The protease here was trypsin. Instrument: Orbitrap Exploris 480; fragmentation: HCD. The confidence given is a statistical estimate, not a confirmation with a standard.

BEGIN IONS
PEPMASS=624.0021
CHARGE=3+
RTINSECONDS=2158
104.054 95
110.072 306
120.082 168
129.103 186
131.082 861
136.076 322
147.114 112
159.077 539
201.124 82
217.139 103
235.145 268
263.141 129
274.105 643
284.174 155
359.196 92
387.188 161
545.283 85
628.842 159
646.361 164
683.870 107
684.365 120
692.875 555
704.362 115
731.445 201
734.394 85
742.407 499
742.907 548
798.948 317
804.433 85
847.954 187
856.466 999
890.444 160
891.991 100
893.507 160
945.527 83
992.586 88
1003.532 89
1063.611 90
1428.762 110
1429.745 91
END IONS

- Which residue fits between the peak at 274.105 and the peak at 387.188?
  Peak-to-peak difference 113.083; matches leucine or isoleucine (L/I), residue mass 113.084.

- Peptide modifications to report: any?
  Nope.

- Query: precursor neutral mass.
  In daltons, 1868.984, from (m/z − 1.00728) × 3.

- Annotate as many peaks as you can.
  147.114 [y1 +K] | 284.174 [y2 +H] | 545.283 [y4 +NF] | 628.842 [y10++] | 692.875 [y11++ +Q] | 742.407 [y12++ +V] | 798.948 [y13++ +L] | 856.466 [y14++ +D] | 891.991 [y15++ +A] | 159.077 [b2 +SA] | 274.105 [b3 +D] | 387.188 [b4 +L] | 129.103 [y1-H2O] | 683.870 [y11-H2O++] | 684.365 [y11-NH3++] | 847.954 [y14-NH3++] | 131.082 [a2] | 359.196 [a4] | 110.072 [immonium H] | 120.082 [immonium F] | 742.907 [y12++ isotope]

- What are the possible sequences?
  1) SADLVQVLREVDNFHK: 0.99

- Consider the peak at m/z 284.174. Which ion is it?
  m/z 284.174 is labelled y2, which refers to the last 2 residues (HK), charge 1+.